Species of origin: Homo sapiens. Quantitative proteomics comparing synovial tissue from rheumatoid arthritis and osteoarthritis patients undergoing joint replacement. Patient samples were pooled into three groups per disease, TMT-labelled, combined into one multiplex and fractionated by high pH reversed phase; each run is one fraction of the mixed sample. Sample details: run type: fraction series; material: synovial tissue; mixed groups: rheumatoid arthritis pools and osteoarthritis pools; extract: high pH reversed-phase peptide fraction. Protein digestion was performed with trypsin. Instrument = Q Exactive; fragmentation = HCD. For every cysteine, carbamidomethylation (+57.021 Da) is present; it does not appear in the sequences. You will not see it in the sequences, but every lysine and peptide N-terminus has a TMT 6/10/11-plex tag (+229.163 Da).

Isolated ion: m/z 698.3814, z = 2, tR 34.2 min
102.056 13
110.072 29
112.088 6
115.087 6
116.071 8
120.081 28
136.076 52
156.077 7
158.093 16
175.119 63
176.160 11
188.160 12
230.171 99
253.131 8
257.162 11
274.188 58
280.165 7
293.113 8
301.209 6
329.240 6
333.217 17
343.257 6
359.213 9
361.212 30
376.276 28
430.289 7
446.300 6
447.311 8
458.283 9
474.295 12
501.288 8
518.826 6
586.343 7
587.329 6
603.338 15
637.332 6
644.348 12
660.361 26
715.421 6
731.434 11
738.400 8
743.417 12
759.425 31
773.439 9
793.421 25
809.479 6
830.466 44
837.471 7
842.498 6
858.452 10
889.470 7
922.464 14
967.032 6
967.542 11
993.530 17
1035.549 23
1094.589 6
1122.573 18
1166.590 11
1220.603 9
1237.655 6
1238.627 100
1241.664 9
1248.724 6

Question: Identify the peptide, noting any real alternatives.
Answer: MIEGVAYEVR
Match confidence: 99%
Alternatives: none

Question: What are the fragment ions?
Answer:
102.056 E immonium
112.088 R-NH3 immonium
136.076 Y immonium
158.093 y1-NH3
175.119 y1
230.171 cleaved tag
257.162 y2-NH3
274.188 y2
293.113 int. YE
333.217 a1
361.212 b1
446.300 a2
474.295 b2
603.338 b3
637.332 y5
660.361 b4
731.434 a5
759.425 b5
793.421 y7
830.466 b6
922.464 y8
993.530 b7
1035.549 y9
1122.573 b8

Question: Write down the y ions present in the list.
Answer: y1, y2, y5, y7, y8 and y9.

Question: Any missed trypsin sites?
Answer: Missed sites: 0.

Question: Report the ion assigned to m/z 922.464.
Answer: Ion y8 is the peak at m/z 922.464: the last 8 residues (EGVAYEVR), charge 1+.

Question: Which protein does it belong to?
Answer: Myosin-binding protein C, slow-type (MYBPC1, Q00872), residues 684 to 693.